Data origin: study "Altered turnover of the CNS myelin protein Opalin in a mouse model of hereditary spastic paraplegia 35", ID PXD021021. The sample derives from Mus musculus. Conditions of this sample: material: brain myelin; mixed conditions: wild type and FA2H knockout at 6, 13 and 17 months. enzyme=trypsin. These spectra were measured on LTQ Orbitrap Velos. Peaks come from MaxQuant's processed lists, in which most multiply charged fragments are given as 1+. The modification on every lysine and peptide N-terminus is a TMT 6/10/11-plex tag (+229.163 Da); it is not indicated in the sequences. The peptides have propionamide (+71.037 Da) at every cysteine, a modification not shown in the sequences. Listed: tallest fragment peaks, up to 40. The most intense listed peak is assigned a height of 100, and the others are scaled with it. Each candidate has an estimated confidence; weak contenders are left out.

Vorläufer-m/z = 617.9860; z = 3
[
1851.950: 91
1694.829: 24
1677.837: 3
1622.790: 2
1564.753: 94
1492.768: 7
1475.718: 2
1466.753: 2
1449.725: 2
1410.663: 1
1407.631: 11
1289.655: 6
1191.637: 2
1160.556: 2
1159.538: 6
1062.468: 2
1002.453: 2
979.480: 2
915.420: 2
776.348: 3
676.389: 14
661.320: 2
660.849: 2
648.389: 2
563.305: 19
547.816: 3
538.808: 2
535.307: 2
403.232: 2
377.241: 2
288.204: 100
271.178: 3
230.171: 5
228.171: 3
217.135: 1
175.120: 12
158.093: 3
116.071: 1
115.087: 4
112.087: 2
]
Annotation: 175.12: y1, 288.20: y2, 403.23: y3, 661.32: y5, 776.35: y6, 1289.66: y10, 1475.72: y12, 377.24: b1, 563.31: b3, 676.39: b4, 538.81: b7^2, 1191.64: b8, 660.85: b9^2, 1449.73: b10, 1564.75: b11, 1677.84: b12, 158.09: y1-NH3, 271.18: y2-NH3, 915.42: y7-NH3, 1159.54: y9-NH3, 535.31: a3, 648.39: a4, 1851.95: precursor, 112.09: imm(R-NH3), 230.17: intact tag
Candidate peptides: {"FGEIPFRDEEDLR": 0.99}
Chemical formula: C80[13C]4H127N20[15N]O26 | Theoretical neutral mass: 1850.9366 Da | Mass error: -0.2 ppm | Intensity explained: 85% | Source protein: Dual specificity protein phosphatase 15 (Dusp15, Q8R4V2) | Position in protein: 154-166 | Stretches of unproven order: G2-E3, P5-R7